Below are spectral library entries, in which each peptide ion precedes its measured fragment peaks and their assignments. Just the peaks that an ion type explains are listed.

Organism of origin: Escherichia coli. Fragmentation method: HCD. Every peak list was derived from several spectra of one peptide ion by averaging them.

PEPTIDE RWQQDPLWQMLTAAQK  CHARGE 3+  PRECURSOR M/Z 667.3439
[1110.551,17.00] <b8>
[1076.561,17.36] <y9>
[924.471,98.78] <b7>
[896.476,34.50] <a7>
[890.480,25.54] <y8>
[873.453,24.27] <y8-NH3>
[811.387,14.12] <b6>
[762.421,42.53] <y7>
[714.333,76.17] <b5>
[631.380,30.66] <y6>
[599.303,10.08] <b4>
[555.779,12.18] <b8(2+)>
[518.295,28.12] <y5>
[471.248,10.08] <b3>
[417.246,15.30] <y4>
[406.197,12.73] <b6(2+)>
[346.211,13.54] <y3>
[315.145,13.50] <WQ internal>
[258.145,11.03] <y2-NH3>
[244.130,31.57] <TAA internal>
[226.120,9.41] <TAA-H2O internal>
[215.140,15.41] <LT internal>
[213.087,9.13] <DP internal>
[211.145,15.11] <PL internal>
[183.150,21.35] <PL-CO internal>
[159.092,100.00] <immonium W>
[147.113,12.28] <y1>
Probability correct: 99%

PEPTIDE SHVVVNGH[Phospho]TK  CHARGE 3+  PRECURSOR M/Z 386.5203
[522.304,7.17] <b5>
[423.236,63.72] <b4>
[395.242,8.02] <a4>
[324.167,100.00] <b3>
[225.099,65.82] <b2>
[147.113,9.36] <y1>
[130.087,9.59] <y1-NH3>
[129.103,27.83] <y1-H2O>
[110.072,29.54] <immonium H>
[87.056,18.09] <immonium N>
[84.082,35.84] <immonium K-NH3>
Probability correct: 99%